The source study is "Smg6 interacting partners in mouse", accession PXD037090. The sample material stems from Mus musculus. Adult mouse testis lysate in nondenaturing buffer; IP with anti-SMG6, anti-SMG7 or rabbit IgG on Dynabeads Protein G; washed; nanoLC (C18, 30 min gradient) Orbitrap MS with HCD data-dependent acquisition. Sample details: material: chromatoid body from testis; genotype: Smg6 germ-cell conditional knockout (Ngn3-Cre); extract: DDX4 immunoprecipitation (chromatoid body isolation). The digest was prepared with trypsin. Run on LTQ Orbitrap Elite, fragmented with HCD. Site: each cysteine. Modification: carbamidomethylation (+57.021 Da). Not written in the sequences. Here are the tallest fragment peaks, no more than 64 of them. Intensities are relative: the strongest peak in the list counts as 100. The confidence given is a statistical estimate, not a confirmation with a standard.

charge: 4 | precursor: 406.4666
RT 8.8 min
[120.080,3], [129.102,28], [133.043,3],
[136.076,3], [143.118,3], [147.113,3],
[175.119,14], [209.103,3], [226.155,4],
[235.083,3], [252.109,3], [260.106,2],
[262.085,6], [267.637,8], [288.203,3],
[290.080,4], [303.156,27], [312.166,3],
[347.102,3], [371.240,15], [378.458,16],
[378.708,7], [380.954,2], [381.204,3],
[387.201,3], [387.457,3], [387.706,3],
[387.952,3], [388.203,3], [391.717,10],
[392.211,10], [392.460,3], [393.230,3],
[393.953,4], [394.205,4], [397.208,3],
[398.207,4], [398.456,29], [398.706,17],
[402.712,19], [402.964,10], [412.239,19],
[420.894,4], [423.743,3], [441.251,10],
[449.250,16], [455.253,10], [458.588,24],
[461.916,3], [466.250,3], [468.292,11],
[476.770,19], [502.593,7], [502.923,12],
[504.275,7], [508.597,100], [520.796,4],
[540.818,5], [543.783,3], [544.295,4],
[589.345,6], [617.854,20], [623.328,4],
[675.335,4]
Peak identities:
  508.597 y(14)^3
  617.854 y(12)^2
  412.239 y(12)^3
  476.770 y(9)^2
  175.119 y(1)
  455.253 y(13)^3
  441.251 y(8)^2
  391.717 y(7)^2
  589.345 y(11)^2
  540.818 y(10)^2
  623.328 y(5)-NH3
  347.102 int. CEG
  133.043 imm(C(cam))
  393.230 y(11)^3
  312.166 y(5)-NH3^2
  387.201 y(3)
  260.106 b(2)
Sequence: VCEGPKAVAAPRPDR - 0.99
Molecular formula: C68H115N23O21S
Monoisotopic mass: 1621.8359 Da
Precursor error: +0.9 ppm
Intensity explained: 39%
Order not fixed by the main ion series: A9-R12, P13-D14